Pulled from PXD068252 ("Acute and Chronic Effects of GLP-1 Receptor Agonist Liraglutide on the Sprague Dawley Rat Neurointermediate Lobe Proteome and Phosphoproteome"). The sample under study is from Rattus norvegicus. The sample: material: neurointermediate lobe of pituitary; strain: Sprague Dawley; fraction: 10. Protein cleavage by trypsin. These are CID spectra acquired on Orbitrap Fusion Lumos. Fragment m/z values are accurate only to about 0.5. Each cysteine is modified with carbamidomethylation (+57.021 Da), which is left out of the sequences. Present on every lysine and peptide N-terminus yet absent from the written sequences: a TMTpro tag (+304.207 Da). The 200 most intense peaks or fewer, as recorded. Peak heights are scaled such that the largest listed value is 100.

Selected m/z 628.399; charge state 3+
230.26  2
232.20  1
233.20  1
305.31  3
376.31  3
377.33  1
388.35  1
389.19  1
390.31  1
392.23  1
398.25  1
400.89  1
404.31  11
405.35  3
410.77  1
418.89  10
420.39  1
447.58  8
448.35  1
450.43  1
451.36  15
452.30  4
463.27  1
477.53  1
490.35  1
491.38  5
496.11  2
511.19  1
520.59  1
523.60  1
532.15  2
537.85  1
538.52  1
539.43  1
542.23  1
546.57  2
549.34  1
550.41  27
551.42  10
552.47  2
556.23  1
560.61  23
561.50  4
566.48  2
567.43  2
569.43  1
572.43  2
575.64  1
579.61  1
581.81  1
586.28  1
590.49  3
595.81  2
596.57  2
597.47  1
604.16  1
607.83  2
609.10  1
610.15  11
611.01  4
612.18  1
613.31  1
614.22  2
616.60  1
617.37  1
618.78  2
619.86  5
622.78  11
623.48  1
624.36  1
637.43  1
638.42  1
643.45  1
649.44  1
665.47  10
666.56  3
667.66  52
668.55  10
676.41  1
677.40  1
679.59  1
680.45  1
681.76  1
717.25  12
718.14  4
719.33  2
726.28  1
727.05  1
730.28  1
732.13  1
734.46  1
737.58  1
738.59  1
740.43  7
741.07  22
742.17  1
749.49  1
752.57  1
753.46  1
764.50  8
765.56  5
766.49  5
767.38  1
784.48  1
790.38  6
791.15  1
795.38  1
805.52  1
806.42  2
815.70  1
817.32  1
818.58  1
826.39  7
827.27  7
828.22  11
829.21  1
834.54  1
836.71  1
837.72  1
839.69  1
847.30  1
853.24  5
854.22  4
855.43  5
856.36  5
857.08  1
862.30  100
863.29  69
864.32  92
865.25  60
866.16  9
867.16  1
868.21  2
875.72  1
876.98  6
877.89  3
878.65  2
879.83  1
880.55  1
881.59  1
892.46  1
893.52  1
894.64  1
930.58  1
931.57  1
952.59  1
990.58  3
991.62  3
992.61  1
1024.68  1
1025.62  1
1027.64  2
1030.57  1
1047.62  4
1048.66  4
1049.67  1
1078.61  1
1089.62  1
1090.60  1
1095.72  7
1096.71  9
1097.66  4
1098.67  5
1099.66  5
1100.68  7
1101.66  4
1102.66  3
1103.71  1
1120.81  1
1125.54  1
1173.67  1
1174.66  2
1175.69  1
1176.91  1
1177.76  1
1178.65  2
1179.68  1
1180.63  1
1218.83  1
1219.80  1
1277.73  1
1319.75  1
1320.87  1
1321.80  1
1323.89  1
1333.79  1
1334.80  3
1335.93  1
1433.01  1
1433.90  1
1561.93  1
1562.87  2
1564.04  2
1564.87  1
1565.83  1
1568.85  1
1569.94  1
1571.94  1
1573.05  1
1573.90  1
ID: VKGPEVDVK
Posterior probability: 99%
Modified residues: only the fixed ones; Elemental formula: C67[13C]21H150N14[15N]6O23; Calculated mass: 1882.1709 Da; Matched intensity: 25%; Bond coverage: 6 of 8; Protein's organism: Rattus norvegicus; Order taken from the database: G3-E5
What each peak is: y1 (451.36), y2 (550.41), y3 (665.47), y4 (764.50), y7 (1047.62), y8^2 (740.43), b1 (404.31), b2^2 (418.89), b5^2 (560.61), b6^2 (610.15), b7^2 (667.66), b8^2 (717.25), a1 (376.31), p-H2O^3 (622.78), b1+i (405.35), y1+i (452.30), y2+i (551.42), y3+i (666.56), y4+i (765.56)